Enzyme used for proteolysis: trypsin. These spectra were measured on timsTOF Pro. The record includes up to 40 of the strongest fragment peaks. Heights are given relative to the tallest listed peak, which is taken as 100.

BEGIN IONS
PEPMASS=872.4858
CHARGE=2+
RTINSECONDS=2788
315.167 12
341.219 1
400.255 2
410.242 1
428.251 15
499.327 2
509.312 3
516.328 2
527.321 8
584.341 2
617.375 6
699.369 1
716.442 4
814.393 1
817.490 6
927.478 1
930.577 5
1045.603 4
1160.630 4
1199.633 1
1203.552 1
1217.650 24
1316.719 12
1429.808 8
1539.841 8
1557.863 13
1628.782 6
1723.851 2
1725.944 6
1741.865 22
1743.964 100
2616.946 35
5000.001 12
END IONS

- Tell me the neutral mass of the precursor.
  Result 1742.957 Da; calc: (m/z − 1.00728) × 2.

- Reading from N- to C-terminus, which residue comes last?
  Arginine (R)

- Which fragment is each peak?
  b3 at 315.17 | internal VQL at 341.22 | a4 at 400.26 | b4-H2O at 410.24 | b4 at 428.25 | a5 at 499.33 | b5-H2O at 509.31 | y4 at 516.33 | b5 at 527.32 | b6 at 584.34 | y5 at 617.38 | b7 at 699.37 | y6 at 716.44 | b8 at 814.39 | y7 at 817.49 | b9 at 927.48 | y8 at 930.58 | y9 at 1045.60 | y10 at 1160.63 | y11-H2O at 1199.63 | y11 at 1217.65 | y12 at 1316.72 | y13 at 1429.81 | y14-H2O at 1539.84 | y14 at 1557.86 | precursor at 1743.96

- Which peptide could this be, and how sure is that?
  SVQLVGDDLTVTNVKR, firm

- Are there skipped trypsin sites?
  Missed after K15; count 1.